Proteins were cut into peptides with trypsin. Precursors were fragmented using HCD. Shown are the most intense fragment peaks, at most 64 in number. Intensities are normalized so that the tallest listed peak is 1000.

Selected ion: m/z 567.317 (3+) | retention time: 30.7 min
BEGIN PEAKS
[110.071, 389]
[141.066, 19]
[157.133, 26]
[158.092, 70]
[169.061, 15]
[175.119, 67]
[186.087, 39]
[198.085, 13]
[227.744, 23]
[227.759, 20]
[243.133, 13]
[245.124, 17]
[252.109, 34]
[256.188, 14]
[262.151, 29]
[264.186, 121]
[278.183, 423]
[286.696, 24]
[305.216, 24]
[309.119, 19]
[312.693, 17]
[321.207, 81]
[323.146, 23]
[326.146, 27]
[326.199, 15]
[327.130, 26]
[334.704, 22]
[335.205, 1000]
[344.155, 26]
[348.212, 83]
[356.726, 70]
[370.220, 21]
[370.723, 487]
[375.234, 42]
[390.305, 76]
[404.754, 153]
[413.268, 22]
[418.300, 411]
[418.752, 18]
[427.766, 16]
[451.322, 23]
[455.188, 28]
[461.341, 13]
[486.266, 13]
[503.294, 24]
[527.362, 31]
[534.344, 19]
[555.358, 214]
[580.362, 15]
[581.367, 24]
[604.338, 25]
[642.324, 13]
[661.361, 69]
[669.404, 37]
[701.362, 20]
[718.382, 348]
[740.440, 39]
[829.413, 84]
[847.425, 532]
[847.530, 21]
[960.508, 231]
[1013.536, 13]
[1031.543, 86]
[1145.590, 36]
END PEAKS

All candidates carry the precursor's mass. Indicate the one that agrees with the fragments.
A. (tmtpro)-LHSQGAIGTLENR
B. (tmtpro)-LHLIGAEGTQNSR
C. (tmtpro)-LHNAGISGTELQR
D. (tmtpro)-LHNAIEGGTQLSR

(tmtpro)-LHNAIEGGTQLSR, choice D.

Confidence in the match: confident, 99%
Peak labels: 335.205 [b3^2], 847.425 [y8], 370.723 [b4^2], 278.183 [b2^2], 418.300 [b1], 110.071 [H immonium], 718.382 [y7], 960.508 [y9], 555.358 [b2], 1031.543 [y10], 829.413 [y8-H2O], 390.305 [a1], 158.092 [y1-NH3], 661.361 [y6], 175.119 [y1], 375.234 [y3], 740.440 [b4], 186.087 [int NA], 669.404 [b3], 1145.590 [y11], 252.109 [int HN], 527.362 [a2], 262.151 [y2], 344.155 [int GGTQ], 604.338 [y5], 503.294 [y4], 305.216 [tag ion], 323.146 [int HNA], 701.362 [y7-NH3], 418.752 [b5-NH3^2], 245.124 [y2-NH3], 326.199 [b3-H2O^2], 1013.536 [y10-H2O], 486.266 [y4-NH3], 243.133 [int IE]